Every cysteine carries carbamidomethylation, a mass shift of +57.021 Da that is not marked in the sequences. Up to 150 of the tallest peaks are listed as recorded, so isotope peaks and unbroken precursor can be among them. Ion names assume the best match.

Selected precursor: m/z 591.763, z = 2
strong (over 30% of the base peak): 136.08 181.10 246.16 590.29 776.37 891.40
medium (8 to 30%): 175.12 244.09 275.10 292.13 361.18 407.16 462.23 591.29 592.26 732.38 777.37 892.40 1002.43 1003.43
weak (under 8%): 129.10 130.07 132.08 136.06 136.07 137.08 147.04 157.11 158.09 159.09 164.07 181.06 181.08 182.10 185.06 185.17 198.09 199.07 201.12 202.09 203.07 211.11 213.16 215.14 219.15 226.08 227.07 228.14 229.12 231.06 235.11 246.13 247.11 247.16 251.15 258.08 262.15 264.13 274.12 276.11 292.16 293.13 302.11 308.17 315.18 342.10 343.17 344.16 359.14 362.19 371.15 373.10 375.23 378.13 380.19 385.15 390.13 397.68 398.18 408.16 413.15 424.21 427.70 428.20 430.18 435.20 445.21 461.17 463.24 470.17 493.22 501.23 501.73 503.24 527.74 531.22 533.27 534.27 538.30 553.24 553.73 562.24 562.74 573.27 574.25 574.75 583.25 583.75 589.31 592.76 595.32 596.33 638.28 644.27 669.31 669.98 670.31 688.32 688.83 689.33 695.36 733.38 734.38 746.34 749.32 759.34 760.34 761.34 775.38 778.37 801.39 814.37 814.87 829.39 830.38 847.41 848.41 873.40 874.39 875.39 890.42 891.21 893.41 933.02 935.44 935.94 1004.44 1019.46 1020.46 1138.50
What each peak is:
m/z 175.12: y1 +R
m/z 246.16: y2 +A
m/z 361.18: y3 +N(deam)
m/z 462.23: y4 +T
m/z 533.27: y5 +A
m/z 776.37: y7 +WG
m/z 891.40: y8 +D
m/z 1019.46: y9 +Q
m/z 292.13: b2 +YQ
m/z 407.16: b3 +D
m/z 157.11: y1-H2O
m/z 158.09: y1-NH3
m/z 343.17: y3-H2O
m/z 344.16: y3-NH3
m/z 445.21: y4-NH3
m/z 573.27: y6-NH3
m/z 759.34: y7-NH3
m/z 1002.43: y9-NH3
m/z 501.23: y9-H2O++
m/z 274.12: b2-H2O
m/z 275.10: b2-NH3
m/z 390.13: b3-NH3
m/z 264.13: a2
m/z 583.25: precursor-NH3++
m/z 244.09: int QD
m/z 302.11: int DW
m/z 359.14: int DWG
m/z 136.08: immonium Y
m/z 159.09: immonium W
m/z 137.08: immonium Y isotope
m/z 247.16: y2 isotope
m/z 276.11: b2-NH3 isotope
m/z 293.13: b2 isotope
m/z 362.19: y3 isotope
m/z 408.16: b3 isotope
m/z 463.24: y4 isotope
m/z 501.73: y9-H2O++ isotope
m/z 534.27: y5 isotope
m/z 583.75: precursor-NH3++ isotope
m/z 777.37: y7 isotope
m/z 892.40: y8 isotope
m/z 893.41: y8 2nd isotope
m/z 1003.43: y9-NH3 isotope
m/z 1004.44: y9-NH3 2nd isotope
m/z 1020.46: y9 isotope
Top candidate: YQDWGATN(deam)AR (confident, 99%)
Modifications: deamidation on N8 | Monoisotopic mass: 1181.5102 Da | Intensity explained: 64% | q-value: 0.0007 | From protein: Gamma-crystallin D (CRYGD, P07320) | Residues whose order the peaks leave open: W4-G5

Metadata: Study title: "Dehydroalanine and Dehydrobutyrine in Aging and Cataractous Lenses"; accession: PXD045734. The sample is from Homo sapiens. Sample details: material: lens fiber cells; extract: urea-soluble fraction. The protein sample was treated with trypsin for digestion. Instrument: Q Exactive; fragmentation: HCD.